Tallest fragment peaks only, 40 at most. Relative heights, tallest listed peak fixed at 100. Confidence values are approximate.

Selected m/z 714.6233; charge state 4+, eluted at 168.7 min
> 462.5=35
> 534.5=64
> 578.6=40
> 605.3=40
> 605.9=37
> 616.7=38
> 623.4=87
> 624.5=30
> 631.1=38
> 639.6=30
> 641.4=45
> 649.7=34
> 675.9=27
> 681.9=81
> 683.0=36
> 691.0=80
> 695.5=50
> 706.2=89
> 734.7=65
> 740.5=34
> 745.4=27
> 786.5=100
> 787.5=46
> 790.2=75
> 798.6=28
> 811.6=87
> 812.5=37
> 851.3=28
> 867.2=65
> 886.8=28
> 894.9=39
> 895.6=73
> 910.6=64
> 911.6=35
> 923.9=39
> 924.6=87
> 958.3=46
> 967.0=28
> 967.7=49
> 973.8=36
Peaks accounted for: 786.5 (y6), 706.2 (y12^2 or y19^3), 811.6 (b5), 623.4 (y5), 867.2 (y15^2), 734.7 (y13^2), 910.6 (b6), 787.5 (y6 isotope), 631.1 (b9^2), 812.5 (b5 isotope), 973.8 (y17^2), 911.6 (b6 isotope), 740.5 (b4), 624.5 (y5 isotope), 967.0 (b16^2), 798.6 (y14^2), 745.4 (b18^3)
Peptide: (+229.16)-YSLFAVVNHQGTLESGHYTSFIR
Posterior probability: 99%
Modified residues: a TMT 6/10/11-plex tag on the N-terminus | Chemical formula: C128[13C]4H196N33[15N]O37 | Precursor mass error: +1.3 ppm | Intensity explained: 45% | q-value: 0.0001 | Order taken from the database: Y1-F4, V7-N8, G11-G16, T19-R23

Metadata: The analysed material came from Homo sapiens. Recorded for this sample: run type: fraction series; strain: Jurkat; material: cells; health: T-cell acute lymphoblastic leukemia cell line; time: 4 hours; tmt channels: vehicle (DMSO) x3, ALV1 1 µM, ALV2 1 µM; fraction: 19. Protein digestion was performed with trypsin. MS instrument: Orbitrap Fusion Lumos | fragmentation: CID. Fragments were measured at unit resolution, so match them within 0.5 m/z.